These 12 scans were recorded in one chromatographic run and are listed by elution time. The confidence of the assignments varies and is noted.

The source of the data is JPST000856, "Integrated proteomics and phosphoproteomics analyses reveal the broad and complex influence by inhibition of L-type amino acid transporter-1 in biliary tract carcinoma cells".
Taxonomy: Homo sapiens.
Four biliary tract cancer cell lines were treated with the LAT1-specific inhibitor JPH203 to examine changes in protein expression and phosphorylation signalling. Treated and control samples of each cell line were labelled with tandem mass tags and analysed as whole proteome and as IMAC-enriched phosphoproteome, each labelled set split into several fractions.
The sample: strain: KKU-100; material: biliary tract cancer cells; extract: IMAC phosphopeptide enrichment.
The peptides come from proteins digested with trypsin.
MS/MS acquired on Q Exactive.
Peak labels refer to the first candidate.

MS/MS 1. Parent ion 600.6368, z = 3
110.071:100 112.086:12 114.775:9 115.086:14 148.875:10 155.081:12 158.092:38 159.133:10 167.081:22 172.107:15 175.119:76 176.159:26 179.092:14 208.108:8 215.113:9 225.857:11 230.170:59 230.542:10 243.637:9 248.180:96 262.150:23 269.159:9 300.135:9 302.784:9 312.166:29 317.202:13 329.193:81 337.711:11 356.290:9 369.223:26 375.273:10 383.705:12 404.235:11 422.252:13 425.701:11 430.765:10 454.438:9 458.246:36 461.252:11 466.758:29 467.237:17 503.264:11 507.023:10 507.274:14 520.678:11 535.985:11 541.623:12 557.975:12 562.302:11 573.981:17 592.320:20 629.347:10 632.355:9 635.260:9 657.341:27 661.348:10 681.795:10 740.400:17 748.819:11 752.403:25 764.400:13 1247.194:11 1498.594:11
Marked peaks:
175.119: y1 +R
329.193: y3 +PG
317.202: b1 +[+229.1629]-S
404.235: b2 +S
466.758: b6(2+)
158.092: y1-17
215.113: y2-17
312.166: y3-17
458.246: b6-17(2+)
764.400: b13-98(2+)
112.086: immonium R-17
230.170: tag ion
Putative peptide: [+229.1629]-SSRRTDALTSS[+79.9663]PGR - 0.45; else [+229.1629]-SSRRTDALT[+79.9663]SSPGR - 0.25; else [+229.1629]-SSRRTDALTS[+79.9663]SPGR - 0.05
Measured neutral mass: 1798.889 Da

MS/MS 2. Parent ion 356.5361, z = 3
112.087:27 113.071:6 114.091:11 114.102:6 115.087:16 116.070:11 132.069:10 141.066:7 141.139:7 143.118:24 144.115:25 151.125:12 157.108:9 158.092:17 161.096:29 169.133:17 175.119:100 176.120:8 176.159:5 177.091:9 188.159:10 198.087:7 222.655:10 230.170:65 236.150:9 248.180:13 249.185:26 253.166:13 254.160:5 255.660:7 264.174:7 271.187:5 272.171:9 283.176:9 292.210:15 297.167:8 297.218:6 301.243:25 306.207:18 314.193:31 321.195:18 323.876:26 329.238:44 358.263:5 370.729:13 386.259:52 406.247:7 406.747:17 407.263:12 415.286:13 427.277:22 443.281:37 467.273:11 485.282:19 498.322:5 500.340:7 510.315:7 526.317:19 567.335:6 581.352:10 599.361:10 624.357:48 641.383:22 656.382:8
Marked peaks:
175.119: y1 +R
222.655: y3(2+) +LR
329.238: b1 +[+229.1629]-V
386.259: b2 +G
443.281: b3 +G
157.108: y1-18
158.092: y1-17
314.193: y2-17
427.277: y3-17
264.174: y4-98(2+)
641.383: y6-98
321.195: y6-98(2+)
526.317: b4-98
301.243: a1
358.263: a2
415.286: a3
323.876: precursor-98(3+)
112.087: immonium R-17
230.170: tag ion
176.120: y1+i
Putative peptide: [+229.1629]-VGGT[+79.9663]LRR - 0.65
Measured neutral mass: 1066.586 Da

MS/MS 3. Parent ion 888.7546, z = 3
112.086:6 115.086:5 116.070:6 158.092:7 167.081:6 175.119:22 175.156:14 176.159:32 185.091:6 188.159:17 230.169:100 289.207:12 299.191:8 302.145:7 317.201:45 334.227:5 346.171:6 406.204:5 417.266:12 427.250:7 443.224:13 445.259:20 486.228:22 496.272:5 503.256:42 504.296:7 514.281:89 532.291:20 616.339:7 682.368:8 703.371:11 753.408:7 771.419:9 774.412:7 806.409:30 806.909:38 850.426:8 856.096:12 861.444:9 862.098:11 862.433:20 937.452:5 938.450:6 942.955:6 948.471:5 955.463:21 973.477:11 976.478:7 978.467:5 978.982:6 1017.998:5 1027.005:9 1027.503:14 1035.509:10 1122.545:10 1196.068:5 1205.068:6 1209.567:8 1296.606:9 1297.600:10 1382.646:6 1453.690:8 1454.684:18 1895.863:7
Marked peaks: -
Putative peptide: unassigned
Measured neutral mass: 2663.242 Da

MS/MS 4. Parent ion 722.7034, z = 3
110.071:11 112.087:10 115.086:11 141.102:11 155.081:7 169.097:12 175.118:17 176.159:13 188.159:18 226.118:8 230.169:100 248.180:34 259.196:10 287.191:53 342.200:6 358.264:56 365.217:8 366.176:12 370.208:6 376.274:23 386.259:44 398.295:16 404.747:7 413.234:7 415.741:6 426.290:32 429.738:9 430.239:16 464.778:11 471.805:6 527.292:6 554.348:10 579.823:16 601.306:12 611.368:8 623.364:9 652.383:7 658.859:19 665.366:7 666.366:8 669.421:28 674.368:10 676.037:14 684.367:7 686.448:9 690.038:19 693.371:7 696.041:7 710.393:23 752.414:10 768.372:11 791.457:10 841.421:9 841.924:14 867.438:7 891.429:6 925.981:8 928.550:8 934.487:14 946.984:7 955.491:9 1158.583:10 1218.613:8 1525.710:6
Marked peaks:
175.118: y1 +R
430.239: y4 +PGT
342.200: y6(2+) +PR
426.290: b2 +[+229.1629]-PV
652.383: b4 +PE
404.747: b5(2+) +R
658.859: b11(2+)
666.366: y6-17
752.414: y7-98
867.438: y8-98
791.457: b5-17
693.371: b12-98(2+)
398.295: a2
690.038: precursor-98(3+)
112.087: immonium R-17
230.169: tag ion
Putative peptide: [+229.1629]-PVPERPAAGPDS[+79.9663]PRPGTR - 0.90
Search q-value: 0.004 | From protein: Isoform D of Interferon regulatory factor 7 (IRF7, Q92985-4) | Location: 2-19 | Taxon: Homo sapiens | Measured neutral mass: 2165.088 Da

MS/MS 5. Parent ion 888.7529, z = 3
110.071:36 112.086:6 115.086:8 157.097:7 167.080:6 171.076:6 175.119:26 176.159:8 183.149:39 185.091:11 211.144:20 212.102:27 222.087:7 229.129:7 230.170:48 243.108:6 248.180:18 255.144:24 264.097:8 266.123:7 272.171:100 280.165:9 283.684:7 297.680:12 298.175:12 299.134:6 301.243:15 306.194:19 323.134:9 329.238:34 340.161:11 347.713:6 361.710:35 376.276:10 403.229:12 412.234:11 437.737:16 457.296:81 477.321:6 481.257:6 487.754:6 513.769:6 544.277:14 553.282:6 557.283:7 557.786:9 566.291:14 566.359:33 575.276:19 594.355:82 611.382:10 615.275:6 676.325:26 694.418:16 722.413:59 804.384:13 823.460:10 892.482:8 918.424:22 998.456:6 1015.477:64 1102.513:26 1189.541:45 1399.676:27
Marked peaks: -
Putative peptide: unidentified
Measured neutral mass: 2663.237 Da

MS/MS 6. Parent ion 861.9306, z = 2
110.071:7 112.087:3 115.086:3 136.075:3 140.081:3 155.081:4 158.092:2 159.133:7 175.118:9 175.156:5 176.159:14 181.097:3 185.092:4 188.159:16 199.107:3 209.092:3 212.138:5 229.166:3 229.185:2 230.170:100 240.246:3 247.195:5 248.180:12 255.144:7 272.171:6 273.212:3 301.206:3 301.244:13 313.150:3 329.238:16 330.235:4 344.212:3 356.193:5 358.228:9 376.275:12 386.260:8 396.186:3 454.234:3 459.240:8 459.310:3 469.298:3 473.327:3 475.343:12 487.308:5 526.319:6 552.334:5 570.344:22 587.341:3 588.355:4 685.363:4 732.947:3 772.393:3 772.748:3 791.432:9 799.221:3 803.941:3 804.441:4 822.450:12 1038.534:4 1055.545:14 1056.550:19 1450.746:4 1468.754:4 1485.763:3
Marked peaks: -
Putative peptide: no confident match
Measured neutral mass: 1721.847 Da

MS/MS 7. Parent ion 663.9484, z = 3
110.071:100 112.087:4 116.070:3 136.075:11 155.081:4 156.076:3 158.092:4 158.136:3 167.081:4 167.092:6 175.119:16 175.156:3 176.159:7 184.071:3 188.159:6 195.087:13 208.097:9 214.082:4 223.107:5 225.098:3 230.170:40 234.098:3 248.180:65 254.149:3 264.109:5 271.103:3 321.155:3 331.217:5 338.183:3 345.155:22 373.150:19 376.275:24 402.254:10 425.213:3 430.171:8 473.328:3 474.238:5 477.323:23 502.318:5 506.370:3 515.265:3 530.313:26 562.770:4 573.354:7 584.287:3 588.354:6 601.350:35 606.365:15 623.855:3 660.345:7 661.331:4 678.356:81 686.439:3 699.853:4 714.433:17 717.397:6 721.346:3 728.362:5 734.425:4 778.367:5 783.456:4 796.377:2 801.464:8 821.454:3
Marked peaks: -
Putative peptide: none found
Measured neutral mass: 1988.823 Da

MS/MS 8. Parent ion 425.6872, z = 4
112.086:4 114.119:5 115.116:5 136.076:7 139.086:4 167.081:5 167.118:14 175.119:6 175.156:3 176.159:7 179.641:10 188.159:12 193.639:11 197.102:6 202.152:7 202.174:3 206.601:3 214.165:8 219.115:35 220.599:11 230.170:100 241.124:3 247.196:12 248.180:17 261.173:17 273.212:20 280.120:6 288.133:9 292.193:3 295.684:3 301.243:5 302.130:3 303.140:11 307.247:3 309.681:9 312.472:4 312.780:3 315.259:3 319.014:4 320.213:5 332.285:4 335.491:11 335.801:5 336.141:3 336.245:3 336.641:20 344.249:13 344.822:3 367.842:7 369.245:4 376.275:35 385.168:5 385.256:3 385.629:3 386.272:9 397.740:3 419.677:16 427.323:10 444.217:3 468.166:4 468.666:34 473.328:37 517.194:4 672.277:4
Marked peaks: -
Putative peptide: not identified
Measured neutral mass: 1698.720 Da

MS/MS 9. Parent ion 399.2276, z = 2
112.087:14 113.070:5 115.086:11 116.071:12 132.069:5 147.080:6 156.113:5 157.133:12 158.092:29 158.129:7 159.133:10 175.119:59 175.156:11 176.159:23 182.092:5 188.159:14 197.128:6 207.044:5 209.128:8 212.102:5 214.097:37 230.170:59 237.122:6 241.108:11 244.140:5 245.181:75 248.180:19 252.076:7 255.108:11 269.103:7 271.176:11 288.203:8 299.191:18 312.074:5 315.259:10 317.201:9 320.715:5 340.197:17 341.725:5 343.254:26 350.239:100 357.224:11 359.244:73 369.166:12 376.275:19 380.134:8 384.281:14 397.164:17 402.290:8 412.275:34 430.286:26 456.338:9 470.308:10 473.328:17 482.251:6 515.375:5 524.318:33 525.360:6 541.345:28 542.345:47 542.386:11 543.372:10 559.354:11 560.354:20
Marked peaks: -
Putative peptide: no reliable match
Measured neutral mass: 796.441 Da

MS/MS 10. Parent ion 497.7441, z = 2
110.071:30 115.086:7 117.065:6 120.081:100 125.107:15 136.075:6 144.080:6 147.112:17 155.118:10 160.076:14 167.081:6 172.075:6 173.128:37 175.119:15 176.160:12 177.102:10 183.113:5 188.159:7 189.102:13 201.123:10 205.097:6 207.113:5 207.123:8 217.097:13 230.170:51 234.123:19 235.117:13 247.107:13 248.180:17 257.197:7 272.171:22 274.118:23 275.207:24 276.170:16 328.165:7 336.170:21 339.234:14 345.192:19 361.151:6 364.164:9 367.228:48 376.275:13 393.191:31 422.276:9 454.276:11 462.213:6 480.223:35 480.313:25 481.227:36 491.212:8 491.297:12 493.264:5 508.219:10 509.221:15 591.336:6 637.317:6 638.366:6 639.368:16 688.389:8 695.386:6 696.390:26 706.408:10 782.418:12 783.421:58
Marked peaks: -
Putative peptide: none found
Measured neutral mass: 993.474 Da

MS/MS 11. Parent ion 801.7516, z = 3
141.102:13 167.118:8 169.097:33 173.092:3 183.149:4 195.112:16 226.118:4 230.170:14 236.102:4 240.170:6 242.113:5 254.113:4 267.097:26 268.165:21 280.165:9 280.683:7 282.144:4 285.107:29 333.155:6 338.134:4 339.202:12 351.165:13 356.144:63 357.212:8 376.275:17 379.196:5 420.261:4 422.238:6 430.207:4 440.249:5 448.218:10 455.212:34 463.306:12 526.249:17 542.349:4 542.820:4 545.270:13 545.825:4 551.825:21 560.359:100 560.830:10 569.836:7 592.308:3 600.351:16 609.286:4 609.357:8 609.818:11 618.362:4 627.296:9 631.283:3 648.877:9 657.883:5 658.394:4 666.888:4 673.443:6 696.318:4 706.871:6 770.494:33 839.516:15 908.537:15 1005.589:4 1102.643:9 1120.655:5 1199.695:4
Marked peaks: -
Putative peptide: none found
Measured neutral mass: 2402.233 Da

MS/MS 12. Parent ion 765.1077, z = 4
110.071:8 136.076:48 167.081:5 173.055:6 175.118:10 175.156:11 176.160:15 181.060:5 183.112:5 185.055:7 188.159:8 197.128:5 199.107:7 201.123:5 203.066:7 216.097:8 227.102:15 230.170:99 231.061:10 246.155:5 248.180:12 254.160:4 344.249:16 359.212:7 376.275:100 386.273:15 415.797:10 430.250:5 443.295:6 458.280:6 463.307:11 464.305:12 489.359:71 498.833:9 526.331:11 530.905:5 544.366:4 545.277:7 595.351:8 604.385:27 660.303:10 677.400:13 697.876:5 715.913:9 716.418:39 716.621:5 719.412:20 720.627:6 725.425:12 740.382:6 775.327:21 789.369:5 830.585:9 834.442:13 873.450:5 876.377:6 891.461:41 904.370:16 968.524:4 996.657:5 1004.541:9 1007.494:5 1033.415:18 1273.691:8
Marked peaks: -
Putative peptide: no peptide assigned
Measured neutral mass: 3056.402 Da